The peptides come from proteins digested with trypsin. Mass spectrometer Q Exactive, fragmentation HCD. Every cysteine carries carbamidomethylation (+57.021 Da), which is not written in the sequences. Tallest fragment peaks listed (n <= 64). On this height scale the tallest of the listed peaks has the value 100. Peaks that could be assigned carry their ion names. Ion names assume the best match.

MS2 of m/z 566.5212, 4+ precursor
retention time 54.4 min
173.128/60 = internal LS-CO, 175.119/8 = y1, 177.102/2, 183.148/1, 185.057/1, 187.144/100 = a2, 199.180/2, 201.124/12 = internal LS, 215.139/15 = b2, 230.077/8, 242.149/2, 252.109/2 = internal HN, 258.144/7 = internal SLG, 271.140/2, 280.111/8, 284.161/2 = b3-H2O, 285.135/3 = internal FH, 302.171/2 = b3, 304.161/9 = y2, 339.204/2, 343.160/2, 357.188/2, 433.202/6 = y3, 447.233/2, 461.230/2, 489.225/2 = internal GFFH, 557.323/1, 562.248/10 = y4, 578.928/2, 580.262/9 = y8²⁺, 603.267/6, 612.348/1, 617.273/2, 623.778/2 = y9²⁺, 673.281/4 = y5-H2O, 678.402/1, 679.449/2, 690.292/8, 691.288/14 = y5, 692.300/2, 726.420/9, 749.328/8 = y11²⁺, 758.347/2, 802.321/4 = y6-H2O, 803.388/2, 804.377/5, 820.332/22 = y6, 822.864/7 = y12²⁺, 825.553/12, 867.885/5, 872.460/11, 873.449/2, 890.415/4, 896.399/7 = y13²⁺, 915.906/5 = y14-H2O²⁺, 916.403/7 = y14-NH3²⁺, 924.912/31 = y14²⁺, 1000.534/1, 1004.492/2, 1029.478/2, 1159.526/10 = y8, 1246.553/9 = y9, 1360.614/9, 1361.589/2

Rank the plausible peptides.
1. TLSLGFFHNSPK[+114.0429]EEEEER	high, 99%

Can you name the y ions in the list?
y1, y2, y3, y4, y5, y6, y8, y9, y11, y12, y13 and y14.

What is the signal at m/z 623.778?
m/z: 623.778 | Ion: y9²⁺ | Description: the last 9 residues (SPKEEEEER), charge 2+

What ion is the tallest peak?
The annotation at m/z 187.144 is a2, which stands for the first 2 residues (TL), charge 1+, minus CO.

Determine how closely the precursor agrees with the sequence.
m/z (calc) = 566.5211; error = +0.2 ppm.